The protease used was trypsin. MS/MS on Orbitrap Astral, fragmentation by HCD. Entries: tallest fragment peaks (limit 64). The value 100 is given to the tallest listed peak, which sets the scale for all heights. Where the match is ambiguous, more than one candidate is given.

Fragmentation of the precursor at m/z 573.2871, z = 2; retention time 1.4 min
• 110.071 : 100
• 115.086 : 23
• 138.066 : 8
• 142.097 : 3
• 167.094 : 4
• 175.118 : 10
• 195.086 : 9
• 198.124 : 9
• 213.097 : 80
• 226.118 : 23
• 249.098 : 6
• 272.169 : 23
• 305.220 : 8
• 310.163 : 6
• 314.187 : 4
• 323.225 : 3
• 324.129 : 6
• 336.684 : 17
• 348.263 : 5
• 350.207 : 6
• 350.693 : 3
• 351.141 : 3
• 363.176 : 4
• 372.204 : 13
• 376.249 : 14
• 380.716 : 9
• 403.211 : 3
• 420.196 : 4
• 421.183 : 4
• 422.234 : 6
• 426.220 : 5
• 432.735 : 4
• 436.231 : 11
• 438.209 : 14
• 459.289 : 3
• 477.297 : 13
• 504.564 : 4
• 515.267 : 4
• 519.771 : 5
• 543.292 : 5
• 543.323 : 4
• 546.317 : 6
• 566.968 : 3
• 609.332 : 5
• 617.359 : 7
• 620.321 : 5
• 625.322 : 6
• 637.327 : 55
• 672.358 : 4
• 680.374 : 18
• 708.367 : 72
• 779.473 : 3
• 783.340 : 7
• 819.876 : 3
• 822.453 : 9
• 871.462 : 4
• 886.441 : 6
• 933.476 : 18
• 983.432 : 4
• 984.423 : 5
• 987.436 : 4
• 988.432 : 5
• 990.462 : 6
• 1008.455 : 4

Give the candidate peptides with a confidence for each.
(+304.21)-ATC(+57.02)APQHG (prob. 95%)

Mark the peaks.
213.10 y2
438.21 y4
376.25 b1
477.30 b2
637.33 b3
708.37 b4
933.48 b6
195.09 y2-H2O
324.13 y3-NH3
420.20 y4-H2O
421.18 y4-NH3
459.29 b2-H2O
609.33 a3
680.37 a4
198.12 int. PQ-CO
226.12 int. PQ
363.18 int. PQH
110.07 immonium H

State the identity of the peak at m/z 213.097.
Ion: y2. m/z: 213.097. Corresponds to the last 2 residues (HG), charge 1+.